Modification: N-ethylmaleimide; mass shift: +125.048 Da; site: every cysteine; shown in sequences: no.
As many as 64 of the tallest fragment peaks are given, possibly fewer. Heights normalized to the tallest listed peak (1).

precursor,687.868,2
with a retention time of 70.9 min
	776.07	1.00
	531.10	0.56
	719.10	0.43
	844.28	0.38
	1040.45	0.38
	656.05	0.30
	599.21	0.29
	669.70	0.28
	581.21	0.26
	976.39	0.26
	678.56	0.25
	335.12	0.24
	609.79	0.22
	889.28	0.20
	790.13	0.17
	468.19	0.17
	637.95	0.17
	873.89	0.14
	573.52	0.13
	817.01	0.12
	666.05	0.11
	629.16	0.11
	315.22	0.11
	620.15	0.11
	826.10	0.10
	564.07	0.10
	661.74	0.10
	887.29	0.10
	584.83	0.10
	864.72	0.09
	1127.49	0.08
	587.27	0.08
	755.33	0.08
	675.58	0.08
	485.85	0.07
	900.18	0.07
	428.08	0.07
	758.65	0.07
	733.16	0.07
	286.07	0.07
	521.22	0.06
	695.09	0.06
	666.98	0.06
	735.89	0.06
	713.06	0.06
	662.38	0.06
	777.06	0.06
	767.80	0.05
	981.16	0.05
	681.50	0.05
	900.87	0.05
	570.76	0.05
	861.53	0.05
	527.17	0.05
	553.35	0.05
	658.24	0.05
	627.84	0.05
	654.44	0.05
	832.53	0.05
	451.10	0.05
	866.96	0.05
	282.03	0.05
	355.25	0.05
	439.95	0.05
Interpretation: GVELSLGGMPVSTK (prob. 0.99)
Modifications: none; Chemical formula: C59H103N15O20S; Calculated monoisotopic mass: 1373.7225 Da; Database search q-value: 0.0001
What each peak is: y3 (335.12), y5 (531.10), y6 (662.38), y7 (719.10), y8 (776.07), y9 (889.28), y10 (976.39), y12++ (609.79), b3 (286.07), b6 (599.21), b7 (656.05), b8 (713.06), b9 (844.28), b11 (1040.45), b12 (1127.49), b5-H2O (468.19), b6-H2O (581.21), b8-H2O (695.09), p-H2O++ (678.56), y8 13C (777.06)

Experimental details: Digest: trypsin. Which instrument and fragmentation? Orbitrap Fusion Lumos and CID. Fragments were measured at unit resolution, so match them within 0.5 m/z.